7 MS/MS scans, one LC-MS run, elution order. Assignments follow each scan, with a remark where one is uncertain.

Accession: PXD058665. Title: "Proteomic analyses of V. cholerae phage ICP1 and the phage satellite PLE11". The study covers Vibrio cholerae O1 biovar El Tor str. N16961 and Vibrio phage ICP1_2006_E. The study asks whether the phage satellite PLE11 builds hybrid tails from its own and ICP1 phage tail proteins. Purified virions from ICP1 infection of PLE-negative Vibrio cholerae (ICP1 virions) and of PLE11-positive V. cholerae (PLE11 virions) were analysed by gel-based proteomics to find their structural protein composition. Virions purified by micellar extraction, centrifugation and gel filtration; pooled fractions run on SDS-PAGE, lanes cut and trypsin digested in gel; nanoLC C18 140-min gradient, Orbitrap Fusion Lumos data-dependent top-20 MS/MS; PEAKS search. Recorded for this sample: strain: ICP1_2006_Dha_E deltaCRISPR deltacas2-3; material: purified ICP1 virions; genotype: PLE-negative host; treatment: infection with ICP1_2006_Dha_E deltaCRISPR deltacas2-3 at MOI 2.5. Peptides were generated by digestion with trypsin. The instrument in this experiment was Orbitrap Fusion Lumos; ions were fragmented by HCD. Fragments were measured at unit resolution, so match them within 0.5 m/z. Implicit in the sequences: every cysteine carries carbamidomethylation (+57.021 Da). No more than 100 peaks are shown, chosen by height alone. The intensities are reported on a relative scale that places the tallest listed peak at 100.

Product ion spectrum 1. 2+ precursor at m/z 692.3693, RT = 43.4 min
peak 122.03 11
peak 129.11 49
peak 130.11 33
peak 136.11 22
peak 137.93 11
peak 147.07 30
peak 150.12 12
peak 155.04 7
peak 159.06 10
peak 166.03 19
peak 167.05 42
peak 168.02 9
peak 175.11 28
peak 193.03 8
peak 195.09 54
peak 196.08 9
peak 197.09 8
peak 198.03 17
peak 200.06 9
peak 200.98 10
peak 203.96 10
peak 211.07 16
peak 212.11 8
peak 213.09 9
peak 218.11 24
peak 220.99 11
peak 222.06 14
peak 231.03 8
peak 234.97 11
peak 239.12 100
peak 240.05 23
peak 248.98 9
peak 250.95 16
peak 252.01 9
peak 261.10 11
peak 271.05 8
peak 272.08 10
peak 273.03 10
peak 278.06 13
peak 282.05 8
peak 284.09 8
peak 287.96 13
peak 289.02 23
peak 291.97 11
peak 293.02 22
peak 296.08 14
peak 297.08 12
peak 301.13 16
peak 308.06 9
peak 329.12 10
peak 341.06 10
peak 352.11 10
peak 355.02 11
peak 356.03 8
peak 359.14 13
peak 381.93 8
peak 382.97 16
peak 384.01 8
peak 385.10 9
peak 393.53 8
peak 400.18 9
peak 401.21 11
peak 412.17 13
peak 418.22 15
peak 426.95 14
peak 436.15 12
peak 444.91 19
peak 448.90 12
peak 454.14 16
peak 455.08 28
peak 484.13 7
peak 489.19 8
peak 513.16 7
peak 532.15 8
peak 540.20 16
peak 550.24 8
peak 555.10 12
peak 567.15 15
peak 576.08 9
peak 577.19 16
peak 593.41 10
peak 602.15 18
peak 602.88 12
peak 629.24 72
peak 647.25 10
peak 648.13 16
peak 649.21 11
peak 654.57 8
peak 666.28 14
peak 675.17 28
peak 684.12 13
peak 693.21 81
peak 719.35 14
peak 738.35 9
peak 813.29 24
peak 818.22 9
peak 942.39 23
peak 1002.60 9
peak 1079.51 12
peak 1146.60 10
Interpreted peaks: y1-H2O = 129.11; y1 = 147.07; y2-H2O = 200.06; a2 = 211.07; y2 = 218.11; b2-H2O = 220.99; b2 = 239.12; y3-H2O = 271.05; y3-NH3 = 272.08; b3-H2O = 278.06; y3 = 289.02; b3 = 296.08; y4-H2O or y9-H2O^2+ = 400.18; y4-NH3 = 401.21; y4 = 418.22; b5-H2O = 436.15; b5 = 454.14; b6 = 567.15; y7 = 647.25; b7 = 666.28; b8-H2O = 719.35
Suggested sequence: THGSALVAAGTEAAK
Assignment confidence: 0.99
Intensity explained: 26%
Peptide ends: one end was not made by the enzyme
Stretches of unproven order: T1-H2, S4-A5, A9-T11

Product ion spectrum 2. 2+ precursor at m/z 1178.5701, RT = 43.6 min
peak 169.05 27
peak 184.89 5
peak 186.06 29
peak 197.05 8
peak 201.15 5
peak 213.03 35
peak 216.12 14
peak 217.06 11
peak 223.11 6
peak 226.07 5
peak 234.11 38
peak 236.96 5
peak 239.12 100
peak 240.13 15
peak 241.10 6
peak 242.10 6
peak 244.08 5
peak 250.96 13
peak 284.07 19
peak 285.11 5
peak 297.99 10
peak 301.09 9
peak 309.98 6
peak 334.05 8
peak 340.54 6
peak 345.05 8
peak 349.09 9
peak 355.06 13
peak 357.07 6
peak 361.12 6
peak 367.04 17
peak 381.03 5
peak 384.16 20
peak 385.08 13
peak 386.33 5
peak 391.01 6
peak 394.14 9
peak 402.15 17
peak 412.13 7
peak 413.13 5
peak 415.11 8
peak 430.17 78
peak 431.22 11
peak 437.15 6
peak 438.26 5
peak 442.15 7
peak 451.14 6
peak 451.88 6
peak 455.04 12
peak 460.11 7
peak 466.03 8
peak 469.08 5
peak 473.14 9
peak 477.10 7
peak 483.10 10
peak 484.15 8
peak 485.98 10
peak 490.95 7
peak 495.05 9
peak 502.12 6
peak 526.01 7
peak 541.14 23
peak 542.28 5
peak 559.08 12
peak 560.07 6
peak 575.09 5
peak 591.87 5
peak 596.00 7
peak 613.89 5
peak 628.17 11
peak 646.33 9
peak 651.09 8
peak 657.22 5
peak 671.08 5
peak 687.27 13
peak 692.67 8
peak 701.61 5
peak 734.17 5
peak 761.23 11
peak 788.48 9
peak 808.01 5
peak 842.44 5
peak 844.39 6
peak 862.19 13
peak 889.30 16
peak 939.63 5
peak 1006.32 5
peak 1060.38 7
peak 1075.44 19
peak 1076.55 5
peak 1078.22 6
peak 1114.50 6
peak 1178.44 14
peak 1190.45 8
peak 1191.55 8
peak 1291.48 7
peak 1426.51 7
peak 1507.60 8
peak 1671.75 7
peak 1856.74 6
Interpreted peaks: b2-NH3 = 169.05; b2 = 186.06; y2-H2O = 216.12; y2 = 234.11; b3-NH3 = 284.07; b3 = 301.09; b4-H2O = 384.16; b4 = 402.15; y4-H2O = 412.13; y4 = 430.17; y4 isotope = 431.22; a5 = 473.14; b5-H2O = 483.10; b6-NH3 = 541.14; y5 = 559.08; y12^2+ = 646.33; y6 = 687.27; y7 = 788.48; y8 = 889.30; y10 = 1075.44; y10 isotope = 1076.55; y11 = 1190.45; y12 = 1291.48; y14 = 1507.60
Suggested sequence: GQDTVGQYSETN[+0.9840]SVTTKEPVSK
Assignment confidence: 0.95
Intensity explained: 38%
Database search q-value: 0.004
Stretches of unproven order: G1-Q2, V5-Y8, S9-E10, S13-V14, P19-V20, S21-K22

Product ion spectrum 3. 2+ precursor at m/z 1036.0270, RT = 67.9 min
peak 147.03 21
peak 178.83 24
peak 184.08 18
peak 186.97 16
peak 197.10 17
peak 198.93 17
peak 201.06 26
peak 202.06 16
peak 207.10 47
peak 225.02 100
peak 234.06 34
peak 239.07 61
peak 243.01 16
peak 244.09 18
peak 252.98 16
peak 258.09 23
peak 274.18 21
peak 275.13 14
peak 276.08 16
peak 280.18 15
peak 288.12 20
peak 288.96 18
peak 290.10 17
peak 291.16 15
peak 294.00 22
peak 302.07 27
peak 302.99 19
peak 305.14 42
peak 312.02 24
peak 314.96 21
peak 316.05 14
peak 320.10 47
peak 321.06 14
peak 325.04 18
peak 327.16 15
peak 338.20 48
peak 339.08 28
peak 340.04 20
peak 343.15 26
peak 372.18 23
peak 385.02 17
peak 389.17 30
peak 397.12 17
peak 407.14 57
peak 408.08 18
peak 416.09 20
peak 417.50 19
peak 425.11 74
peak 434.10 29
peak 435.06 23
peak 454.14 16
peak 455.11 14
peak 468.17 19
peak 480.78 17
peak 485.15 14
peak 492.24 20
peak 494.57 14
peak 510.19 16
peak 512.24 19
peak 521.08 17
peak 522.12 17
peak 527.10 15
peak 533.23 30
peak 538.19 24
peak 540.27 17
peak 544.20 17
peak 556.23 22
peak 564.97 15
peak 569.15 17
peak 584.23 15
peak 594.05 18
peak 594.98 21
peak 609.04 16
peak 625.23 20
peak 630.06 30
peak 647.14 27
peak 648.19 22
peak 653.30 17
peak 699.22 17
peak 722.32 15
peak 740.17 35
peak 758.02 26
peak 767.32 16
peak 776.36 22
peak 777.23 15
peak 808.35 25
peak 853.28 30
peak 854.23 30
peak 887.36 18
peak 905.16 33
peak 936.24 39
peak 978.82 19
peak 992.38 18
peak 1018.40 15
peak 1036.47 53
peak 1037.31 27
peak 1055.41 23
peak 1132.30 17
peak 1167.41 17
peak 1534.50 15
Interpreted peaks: y1 = 147.03; b2 = 201.06; y2 = 234.06; y3 = 305.14; b3-H2O = 320.10; b3 = 338.20; a4 = 397.12; b4-H2O = 407.14; b4-H2O isotope = 408.08; y4-H2O = 416.09; b4 = 425.11; y4 = 434.10; a5 = 510.19; y5 = 533.23; b5 = 538.19; b6 = 625.23; y6 = 647.14; b7-H2O = 722.32; b7 = 740.17; y14^2+ = 767.32; y7 = 776.36; b8 = 853.28; y8-NH3 = 887.36; y17^2+ = 936.24
Suggested sequence: LSHSISN[+0.9840]LSNIQENVEASK
Assignment confidence: 0.70
Close rivals: LSHSISNLSNIQ[+0.9840]ENVEASK, 0.20; LSHSISNLSNIQEN[+0.9840]VEASK, 0.05
The doubt is over which residue is modified.

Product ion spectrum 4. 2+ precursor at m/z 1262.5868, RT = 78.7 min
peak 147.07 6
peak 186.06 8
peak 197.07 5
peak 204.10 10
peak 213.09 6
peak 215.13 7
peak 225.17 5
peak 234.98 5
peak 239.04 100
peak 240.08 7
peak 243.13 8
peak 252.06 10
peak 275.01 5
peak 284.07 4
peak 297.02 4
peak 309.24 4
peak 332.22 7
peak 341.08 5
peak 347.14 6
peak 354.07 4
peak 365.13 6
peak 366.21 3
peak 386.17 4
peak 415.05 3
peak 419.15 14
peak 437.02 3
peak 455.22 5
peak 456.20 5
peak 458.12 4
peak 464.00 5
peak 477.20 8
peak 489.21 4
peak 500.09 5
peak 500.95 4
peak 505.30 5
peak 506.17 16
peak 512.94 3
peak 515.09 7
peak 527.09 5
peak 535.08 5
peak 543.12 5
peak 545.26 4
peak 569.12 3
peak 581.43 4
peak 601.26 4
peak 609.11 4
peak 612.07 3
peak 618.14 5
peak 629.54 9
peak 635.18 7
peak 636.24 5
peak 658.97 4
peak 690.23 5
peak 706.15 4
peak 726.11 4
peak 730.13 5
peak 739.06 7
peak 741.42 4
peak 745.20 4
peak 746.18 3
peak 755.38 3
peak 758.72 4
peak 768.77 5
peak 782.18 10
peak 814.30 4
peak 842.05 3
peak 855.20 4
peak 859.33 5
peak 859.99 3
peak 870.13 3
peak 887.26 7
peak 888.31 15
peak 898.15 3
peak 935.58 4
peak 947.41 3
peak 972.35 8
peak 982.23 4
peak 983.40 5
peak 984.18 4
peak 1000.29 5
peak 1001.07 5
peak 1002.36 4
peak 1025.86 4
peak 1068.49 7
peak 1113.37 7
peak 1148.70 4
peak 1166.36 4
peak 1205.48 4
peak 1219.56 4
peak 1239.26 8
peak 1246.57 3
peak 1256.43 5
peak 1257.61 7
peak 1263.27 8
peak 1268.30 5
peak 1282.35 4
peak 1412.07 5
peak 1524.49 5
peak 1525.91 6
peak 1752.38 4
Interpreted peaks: y1 = 147.07; y2-H2O = 186.06; y2 = 204.10; a2 = 215.13; b2-H2O = 225.17; b2 = 243.13; y3 = 275.01; y4 = 332.22; b3-H2O = 354.07; y5 = 419.15; b4-H2O = 455.22; y6-NH3 = 489.21; y6 = 506.17; y7 = 635.18; a6 = 745.20; b6-H2O = 755.38; y8 = 782.18; a7 = 859.33; b7 = 887.26; a8 = 972.35; b8-NH3 = 983.40; b8 = 1000.29; b9 = 1113.37; b10 = 1256.43; y15 = 1524.49
Suggested sequence: EIETYHNLLE[+14.0157]GGQEDFESSGAGK
Assignment confidence: 0.80
Close rivals: EIETYHNLLEGGQE[+14.0157]DFESSGAGK, 0.05
The doubt is over which residue is modified.

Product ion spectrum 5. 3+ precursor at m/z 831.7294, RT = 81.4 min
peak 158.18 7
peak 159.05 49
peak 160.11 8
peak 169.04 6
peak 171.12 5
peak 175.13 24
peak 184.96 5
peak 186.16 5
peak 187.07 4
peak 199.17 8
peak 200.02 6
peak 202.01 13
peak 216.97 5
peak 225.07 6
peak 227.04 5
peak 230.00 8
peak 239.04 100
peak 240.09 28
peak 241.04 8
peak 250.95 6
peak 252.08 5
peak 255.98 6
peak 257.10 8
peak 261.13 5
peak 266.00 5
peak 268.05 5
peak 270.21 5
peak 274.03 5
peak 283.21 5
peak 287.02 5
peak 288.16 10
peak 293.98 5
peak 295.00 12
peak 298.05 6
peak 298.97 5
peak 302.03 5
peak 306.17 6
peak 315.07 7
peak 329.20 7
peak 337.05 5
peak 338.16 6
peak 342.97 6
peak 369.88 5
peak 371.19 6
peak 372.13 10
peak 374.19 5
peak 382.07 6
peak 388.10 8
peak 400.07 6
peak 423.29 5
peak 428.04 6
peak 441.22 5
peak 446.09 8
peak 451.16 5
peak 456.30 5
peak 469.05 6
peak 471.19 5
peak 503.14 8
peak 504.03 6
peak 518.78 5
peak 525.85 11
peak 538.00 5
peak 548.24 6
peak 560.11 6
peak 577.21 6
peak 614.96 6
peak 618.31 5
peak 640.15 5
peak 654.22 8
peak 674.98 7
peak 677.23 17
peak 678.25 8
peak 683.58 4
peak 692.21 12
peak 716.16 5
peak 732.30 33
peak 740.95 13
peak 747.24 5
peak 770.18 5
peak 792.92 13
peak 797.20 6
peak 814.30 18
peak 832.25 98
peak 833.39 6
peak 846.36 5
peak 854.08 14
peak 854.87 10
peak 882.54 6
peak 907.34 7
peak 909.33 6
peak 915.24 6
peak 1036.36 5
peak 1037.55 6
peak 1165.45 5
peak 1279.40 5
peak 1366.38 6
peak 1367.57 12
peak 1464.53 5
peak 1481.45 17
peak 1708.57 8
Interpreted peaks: imm(W) = 159.05; b2-NH3 = 169.04; y1 = 175.13; y2-H2O = 270.21; y2 = 288.16; b3 = 372.13; b4-H2O = 441.22; y4 = 548.24; y5 = 677.23; y5 isotope = 678.25; y12-H2O^2+ or y12-NH3^2+ = 732.30; y12^2+ = 740.95; y14^2+ = 854.08; y7 = 907.34
Suggested sequence: ANWSNITPENSN[+0.9840]EKDDEFIIR
Assignment confidence: 0.75
Close rivals: ANWSNITPEN[+0.9840]SNEKDDEFIIR, 0.15; other, 0.10
The doubt is over which residue is modified.

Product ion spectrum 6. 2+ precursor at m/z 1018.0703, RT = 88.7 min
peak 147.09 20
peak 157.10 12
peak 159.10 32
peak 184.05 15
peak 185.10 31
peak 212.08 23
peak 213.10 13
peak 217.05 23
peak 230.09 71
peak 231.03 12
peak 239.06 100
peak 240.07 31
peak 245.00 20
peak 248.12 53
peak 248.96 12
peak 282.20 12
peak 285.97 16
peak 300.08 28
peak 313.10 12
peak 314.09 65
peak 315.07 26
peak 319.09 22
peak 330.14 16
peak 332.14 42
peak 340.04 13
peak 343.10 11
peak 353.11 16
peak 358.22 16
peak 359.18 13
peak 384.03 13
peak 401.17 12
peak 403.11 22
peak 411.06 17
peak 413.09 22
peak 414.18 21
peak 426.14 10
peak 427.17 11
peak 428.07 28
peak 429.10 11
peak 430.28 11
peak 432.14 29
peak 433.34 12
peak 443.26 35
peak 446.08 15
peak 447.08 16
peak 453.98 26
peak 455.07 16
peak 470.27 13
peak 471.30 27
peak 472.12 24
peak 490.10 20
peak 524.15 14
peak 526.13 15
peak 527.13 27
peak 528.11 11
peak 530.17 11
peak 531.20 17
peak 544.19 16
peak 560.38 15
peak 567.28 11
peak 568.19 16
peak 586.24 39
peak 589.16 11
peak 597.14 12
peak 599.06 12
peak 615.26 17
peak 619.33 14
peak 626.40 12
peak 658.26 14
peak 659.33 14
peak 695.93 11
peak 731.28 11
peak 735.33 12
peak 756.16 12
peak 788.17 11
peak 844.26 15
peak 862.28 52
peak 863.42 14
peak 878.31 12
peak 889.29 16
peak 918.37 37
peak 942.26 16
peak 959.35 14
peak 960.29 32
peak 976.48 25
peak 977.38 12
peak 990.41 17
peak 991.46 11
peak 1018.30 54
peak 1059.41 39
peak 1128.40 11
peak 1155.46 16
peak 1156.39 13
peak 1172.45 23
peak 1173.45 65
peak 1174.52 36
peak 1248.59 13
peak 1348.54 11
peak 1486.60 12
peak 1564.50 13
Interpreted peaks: y1 = 147.09; b2-H2O = 212.08; b2 = 230.09; y2 = 248.12; y3 = 319.09; a4 = 330.14; b4-H2O = 340.04; b4 = 358.22; y4 = 432.14; a5 = 443.26; b5 = 471.30; y5 = 531.20; b6-H2O = 568.19; b6 = 586.24; a7 = 659.33; b8 = 788.17; y8 = 862.28; y8 isotope = 863.42; b9 = 889.29; y9-NH3 = 959.35; b10 = 960.29; y9 = 976.48; y9 isotope = 977.38; b11 = 1059.41; b12-H2O = 1155.46; b12-H2O isotope = 1156.39; b12 = 1173.45; b12 isotope = 1174.52; y13 = 1348.54; b15-H2O = 1486.60
Suggested sequence: KTGAIN[+0.9840]TTTAVNPFSVLATK
Assignment confidence: 0.90
Intensity explained: 37%
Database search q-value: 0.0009
Stretches of unproven order: K1-T2, G3-A4, P13-S15

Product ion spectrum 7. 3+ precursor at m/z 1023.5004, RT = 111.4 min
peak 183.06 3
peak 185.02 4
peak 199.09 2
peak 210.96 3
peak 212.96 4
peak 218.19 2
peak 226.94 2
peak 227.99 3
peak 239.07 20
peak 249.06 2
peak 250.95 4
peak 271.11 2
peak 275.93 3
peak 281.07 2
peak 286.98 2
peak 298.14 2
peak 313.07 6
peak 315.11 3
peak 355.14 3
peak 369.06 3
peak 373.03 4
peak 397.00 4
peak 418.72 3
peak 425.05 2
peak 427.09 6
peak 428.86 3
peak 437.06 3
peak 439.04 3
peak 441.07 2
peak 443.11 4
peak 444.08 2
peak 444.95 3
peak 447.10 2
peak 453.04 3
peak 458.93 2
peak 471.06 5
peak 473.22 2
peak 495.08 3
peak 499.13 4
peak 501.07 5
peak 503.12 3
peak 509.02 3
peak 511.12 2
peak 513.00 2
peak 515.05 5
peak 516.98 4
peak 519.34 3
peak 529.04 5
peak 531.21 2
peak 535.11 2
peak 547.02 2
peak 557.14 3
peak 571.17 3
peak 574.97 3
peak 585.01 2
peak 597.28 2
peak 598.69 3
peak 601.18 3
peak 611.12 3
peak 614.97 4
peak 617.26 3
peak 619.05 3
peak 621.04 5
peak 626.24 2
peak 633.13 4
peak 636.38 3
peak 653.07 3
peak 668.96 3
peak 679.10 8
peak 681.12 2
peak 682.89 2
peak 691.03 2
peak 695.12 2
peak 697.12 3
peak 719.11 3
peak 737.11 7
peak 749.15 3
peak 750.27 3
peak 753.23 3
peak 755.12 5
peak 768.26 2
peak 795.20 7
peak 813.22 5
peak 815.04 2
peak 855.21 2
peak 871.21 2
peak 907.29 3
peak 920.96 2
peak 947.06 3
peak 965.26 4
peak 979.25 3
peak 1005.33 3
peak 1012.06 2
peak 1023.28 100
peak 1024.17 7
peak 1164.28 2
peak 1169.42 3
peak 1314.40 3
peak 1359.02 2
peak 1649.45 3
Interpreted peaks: none
Suggested sequence: not identified